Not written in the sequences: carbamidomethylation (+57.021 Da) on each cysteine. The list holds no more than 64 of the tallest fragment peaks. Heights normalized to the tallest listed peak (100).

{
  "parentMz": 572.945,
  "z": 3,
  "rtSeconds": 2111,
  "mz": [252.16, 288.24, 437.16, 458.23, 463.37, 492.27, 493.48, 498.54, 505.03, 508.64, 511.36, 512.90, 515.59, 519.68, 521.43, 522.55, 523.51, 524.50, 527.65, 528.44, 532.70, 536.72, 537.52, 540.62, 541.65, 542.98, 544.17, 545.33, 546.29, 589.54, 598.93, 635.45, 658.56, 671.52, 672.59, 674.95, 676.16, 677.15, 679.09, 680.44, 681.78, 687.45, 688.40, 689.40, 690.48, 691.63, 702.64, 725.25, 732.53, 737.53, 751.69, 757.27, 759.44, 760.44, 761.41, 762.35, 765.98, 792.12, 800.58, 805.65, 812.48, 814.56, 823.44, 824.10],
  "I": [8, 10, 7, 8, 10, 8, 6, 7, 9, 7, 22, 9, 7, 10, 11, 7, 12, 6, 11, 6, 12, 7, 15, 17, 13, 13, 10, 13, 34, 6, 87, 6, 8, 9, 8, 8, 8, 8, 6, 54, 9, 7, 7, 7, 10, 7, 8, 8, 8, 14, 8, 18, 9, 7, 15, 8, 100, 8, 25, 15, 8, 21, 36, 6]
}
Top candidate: AS[+27.9949]GNYATVISHNPETK (80%); or [+27.9949]-ASGNYATVISHNPETK (10%)
The fragments leave the site open.
What each peak is (top candidate): 463.37 y8^2, 512.90 y9^2, 598.93 y11^2, 680.44 y12^2, 725.25 y6, 737.53 y13^2, 765.98 y14^2, 812.48 y7, 823.44 y15^2

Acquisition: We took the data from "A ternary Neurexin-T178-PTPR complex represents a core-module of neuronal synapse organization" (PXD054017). Organisms in this study: Mus musculus and Rattus norvegicus. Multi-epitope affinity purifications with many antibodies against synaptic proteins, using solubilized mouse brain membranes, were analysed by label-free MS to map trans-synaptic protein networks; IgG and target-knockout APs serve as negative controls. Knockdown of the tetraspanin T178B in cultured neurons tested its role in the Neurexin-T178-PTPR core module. Recorded for this sample: material: brain membrane fraction; treatment: affinity purification with anti-GBRG2; method: Orbitrap Elite, CID top10. Digest: trypsin. MS2 resolution: low (0.5 m/z tolerance).